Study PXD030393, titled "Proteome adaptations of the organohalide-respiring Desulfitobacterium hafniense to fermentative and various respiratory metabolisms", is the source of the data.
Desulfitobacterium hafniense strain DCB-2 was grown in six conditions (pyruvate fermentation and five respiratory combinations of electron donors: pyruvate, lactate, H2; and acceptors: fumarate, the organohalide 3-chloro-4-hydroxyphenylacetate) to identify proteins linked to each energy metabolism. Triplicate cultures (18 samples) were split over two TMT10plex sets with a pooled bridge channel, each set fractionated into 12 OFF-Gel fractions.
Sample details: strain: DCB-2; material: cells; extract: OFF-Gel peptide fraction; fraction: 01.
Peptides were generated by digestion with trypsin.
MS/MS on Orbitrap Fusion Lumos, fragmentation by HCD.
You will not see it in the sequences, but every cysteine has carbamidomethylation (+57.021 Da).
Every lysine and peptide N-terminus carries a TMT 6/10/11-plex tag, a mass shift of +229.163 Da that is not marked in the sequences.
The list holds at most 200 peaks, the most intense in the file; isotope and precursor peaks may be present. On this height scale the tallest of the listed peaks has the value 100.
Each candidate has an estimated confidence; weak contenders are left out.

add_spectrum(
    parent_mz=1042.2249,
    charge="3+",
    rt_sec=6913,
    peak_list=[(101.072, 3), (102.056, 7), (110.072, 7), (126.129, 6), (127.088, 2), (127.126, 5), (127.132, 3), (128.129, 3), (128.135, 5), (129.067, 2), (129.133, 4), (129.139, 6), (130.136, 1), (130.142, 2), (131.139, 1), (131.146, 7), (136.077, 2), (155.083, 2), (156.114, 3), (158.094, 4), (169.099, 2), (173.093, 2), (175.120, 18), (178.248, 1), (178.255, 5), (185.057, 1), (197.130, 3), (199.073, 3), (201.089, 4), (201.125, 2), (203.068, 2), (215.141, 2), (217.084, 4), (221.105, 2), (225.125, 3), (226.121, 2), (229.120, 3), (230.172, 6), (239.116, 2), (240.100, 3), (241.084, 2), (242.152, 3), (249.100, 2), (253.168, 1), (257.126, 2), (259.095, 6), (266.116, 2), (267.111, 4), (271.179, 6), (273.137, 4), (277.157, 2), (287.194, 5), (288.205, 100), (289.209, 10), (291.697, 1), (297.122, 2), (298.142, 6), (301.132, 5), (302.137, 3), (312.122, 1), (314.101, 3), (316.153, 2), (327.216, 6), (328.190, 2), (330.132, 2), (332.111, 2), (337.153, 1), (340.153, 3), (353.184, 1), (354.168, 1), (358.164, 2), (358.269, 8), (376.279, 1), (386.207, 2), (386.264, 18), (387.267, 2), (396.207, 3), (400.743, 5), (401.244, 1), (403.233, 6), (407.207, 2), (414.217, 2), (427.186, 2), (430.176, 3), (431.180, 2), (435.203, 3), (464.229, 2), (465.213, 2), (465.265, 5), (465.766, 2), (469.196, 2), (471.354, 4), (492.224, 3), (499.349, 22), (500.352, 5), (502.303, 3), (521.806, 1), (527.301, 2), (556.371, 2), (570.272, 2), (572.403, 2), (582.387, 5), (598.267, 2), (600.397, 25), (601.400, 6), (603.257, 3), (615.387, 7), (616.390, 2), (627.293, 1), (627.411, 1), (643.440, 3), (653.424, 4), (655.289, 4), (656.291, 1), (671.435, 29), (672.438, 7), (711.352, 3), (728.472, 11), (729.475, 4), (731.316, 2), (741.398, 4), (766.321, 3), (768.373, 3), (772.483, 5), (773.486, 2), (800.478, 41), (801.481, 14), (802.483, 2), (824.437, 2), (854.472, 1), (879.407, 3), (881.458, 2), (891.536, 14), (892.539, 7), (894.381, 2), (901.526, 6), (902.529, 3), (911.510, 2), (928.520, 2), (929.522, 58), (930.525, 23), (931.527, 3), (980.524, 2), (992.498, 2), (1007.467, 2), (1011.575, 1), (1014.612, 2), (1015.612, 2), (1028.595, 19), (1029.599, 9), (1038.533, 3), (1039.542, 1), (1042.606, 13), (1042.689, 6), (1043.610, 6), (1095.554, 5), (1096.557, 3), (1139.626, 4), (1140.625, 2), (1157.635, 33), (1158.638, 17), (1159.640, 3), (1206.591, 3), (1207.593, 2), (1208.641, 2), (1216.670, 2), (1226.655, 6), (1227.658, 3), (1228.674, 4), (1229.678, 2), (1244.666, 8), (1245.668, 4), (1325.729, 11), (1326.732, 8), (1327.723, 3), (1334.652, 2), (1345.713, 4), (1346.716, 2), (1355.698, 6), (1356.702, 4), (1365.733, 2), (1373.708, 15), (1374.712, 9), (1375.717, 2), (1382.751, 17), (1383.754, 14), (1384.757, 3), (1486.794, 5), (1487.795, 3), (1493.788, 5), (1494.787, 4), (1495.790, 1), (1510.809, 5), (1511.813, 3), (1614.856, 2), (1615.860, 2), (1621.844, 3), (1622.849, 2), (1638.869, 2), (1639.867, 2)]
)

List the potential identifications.
GVITAEELDSELQQGPAEHYLLVDIR [near certain]

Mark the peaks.
175.120 is y1 | 288.205 is y2 | 403.233 is y3 | 502.303 is y4 | 615.387 is y5 | 728.472 is y6 | 891.536 is y7 | 1028.595 is y8 | 1228.674 is y10 | 1325.729 is y11 | 1382.751 is y12 | 1510.809 is y13 | 1638.869 is y14 | 287.194 is b1 | 386.264 is b2 | 499.349 is b3 | 600.397 is b4 | 671.435 is b5 | 800.478 is b6 | 929.522 is b7 | 1157.635 is b9 | 1244.666 is b10 | 1373.708 is b11 | 1486.794 is b12 | 1614.856 is b13 | 158.094 is y1-17 | 271.179 is y2-17 | 386.207 is y3-17 | 1011.575 is y8-17 | 1365.733 is y12-17 | 1493.788 is y13-17 | 1621.844 is y14-17 | 582.387 is b4-18 | 653.424 is b5-18 | 911.510 is b7-18 | 1139.626 is b9-18 | 1226.655 is b10-18 | 1355.698 is b11-18 | 358.269 is a2 | 471.354 is a3 | 572.403 is a4 | 643.440 is a5 | 772.483 is a6 | 901.526 is a7 | 1216.670 is a10 | 1345.713 is a11 | 127.088 is int GP-28 | 155.083 is int GP | 169.099 is int PA | 173.093 is int TA | 185.057 is int DS-18 | 197.130 is int IT-18 | 199.073 is int SE-18 | 201.089 is int AE | 201.125 is int LD-28 | 203.068 is int DS | 215.141 is int IT | 217.084 is int SE | 226.121 is int GPA | 229.120 is int LD | 239.116 is int EH-28 | 241.084 is int EE-18 | 242.152 is int LQ | 249.100 is int EH-18 | 257.126 is int QQ | 259.095 is int EE | 267.111 is int EH | 273.137 is int HY-28 | 277.157 is int YL | 298.142 is int PAE | 301.132 is int HY | 302.137 is int TAE | 312.122 is int AEE-18 | 314.101 is int DSE-18 | 316.153 is int LDS | 328.190 is int LVD | 330.132 is int AEE | 332.111 is int DSE | 340.153 is int ELD-18 | 358.164 is int ELD | 414.217 is int HYL | 430.176 is int EHY | 431.180 is int TAEE | 435.203 is int PAEH | 527.301 is int HYLL | 598.267 is int PAEHY | 711.352 is int PAEHYL | 101.072 is immonium Q | 102.056 is immonium E | 110.072 is immonium H | 136.077 is immonium Y | 230.172 is cleaved tag | 126.129 is reporter | 127.126 is reporter | 127.132 is reporter | 128.129 is reporter | 128.135 is reporter | 129.133 is reporter | 129.139 is reporter | 130.136 is reporter | 130.142 is reporter | 131.139 is reporter | 131.146 is reporter | 289.209 is y2 iso1 | 387.267 is b2 iso1 | 500.352 is b3 iso1 | 601.400 is b4 iso1 | 616.390 is y5 iso1 | 672.438 is b5 iso1 | 729.475 is y6 iso1 | 773.486 is a6 iso1 | 801.481 is b6 iso1 | 802.483 is b6 iso2 | 892.539 is y7 iso1 | 902.529 is a7 iso1 | 930.525 is b7 iso1 | 931.527 is b7 iso2 | 1029.599 is y8 iso1 | 1140.625 is b9-18 iso1 | 1158.638 is b9 iso1 | 1159.640 is b9 iso2 | 1227.658 is b10-18 iso1 | 1229.678 is y10 iso1 | 1245.668 is b10 iso1 | 1326.732 is y11 iso1 | 1346.716 is a11 iso1 | 1356.702 is b11-18 iso1 | 1374.712 is b11 iso1 | 1375.717 is b11 iso2 | 1383.754 is y12 iso1 | 1384.757 is y12 iso2 | 1487.795 is b12 iso1 | 1494.787 is y13-17 iso1 | 1495.790 is y13-17 iso2 | 1511.813 is y13 iso1 | 1615.860 is b13 iso1 | 1622.849 is y14-17 iso1 | 1639.867 is y14 iso1

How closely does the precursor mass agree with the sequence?
A theoretical m/z of 1042.2170 puts the error at +7.6 ppm.

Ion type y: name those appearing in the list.
y1, y2, y3, y4, y5, y6, y7, y8, y10, y11, y12, y13 and y14.